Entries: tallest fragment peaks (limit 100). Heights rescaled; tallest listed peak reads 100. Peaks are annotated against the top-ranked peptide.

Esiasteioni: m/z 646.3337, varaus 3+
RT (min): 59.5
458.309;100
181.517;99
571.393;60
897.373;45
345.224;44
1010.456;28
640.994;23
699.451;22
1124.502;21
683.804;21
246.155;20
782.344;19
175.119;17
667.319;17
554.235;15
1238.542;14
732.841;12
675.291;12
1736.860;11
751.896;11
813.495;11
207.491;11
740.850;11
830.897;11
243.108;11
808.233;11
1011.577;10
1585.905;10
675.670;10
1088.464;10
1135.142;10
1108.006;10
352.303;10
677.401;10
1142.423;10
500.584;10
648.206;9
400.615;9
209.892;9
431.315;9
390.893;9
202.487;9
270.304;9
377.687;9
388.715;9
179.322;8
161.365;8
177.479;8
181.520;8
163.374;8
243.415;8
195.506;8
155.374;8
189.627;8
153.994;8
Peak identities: 175.119 is y1 | 243.108 is internal NQ | 246.155 is y2 | 345.224 is y3 | 458.309 is y4 | 554.235 is b5 | 571.393 is y5 | 667.319 is b6 | 675.291 is b12-NH3++ | 683.804 is b12++ | 699.451 is y6 | 782.344 is b7 | 813.495 is y7 | 897.373 is b8 | 1010.456 is b9 | 1124.502 is b10 | 1238.542 is b11
Candidates, best first: {"[Gln->pyro-Glu]-QYAAHIDDLNNQLIVAR": 0.99}
Molecular formula: C85H133N25O27
Bonds covered: 12 of 16
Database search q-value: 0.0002
Source protein: Uncharacterized protein (CHLRE_10g430700v5, A0A2K3D9U8)
Neutral mass: 1935.979 Da
Residues the ladder does not order: Q1-H5

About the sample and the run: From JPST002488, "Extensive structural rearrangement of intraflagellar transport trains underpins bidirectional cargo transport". Source organism: Chlamydomonas reinhardtii. Conditions of this sample: strain: CC-4422 (dhc1b-3, mt+); genotype: dhc1b-3 temperature-sensitive dynein-2 heavy chain mutant; material: cilia; treatment: 34 °C for 10 hours, in situ DSSO cross-linking; medium: Tris-acetate-phosphate (TAP); extract: DSSO cross-linked peptides, size exclusion chromatography fraction; fraction: SEC C4. Proteolysis: trypsin. Acquisition instrument: Orbitrap Eclipse.